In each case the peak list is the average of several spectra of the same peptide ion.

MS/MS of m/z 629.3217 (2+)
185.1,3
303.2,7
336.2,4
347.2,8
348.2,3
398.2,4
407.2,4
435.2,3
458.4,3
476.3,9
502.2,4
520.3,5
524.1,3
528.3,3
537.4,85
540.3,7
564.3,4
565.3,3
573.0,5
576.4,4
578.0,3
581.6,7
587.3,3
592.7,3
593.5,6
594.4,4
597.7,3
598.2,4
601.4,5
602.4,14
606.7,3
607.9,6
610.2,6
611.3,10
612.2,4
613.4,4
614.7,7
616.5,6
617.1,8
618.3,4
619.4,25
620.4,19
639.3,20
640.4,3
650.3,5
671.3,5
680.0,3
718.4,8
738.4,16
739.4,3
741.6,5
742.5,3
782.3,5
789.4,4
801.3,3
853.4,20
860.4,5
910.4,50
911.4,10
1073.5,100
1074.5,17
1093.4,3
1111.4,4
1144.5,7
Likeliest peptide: LAYGDVYESIK
Match probability: 99%
PTMs: none
Chemical formula: C58H88N12O19
Monoisotopic mass: 1256.6289 Da
Identified fragments: 1073.5 y9, 537.4 y9 2+, 910.4 y8, 619.4 b6, 853.4 y7, 639.3 y5, 1074.5 y9 isotope, 738.4 y6, 911.4 b8, 476.3 y4, 347.2 y3, 1144.5 y10, 520.3 b5, 782.3 b7, 502.2 b5-H2O, 185.1 b2, 348.2 b3, 640.4 y5 isotope, 739.4 y6 isotope

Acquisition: The biological material was derived from Schizosaccharomyces pombe. Fragmentation type: CID. Expect fragment mass errors of up to 0.5 m/z.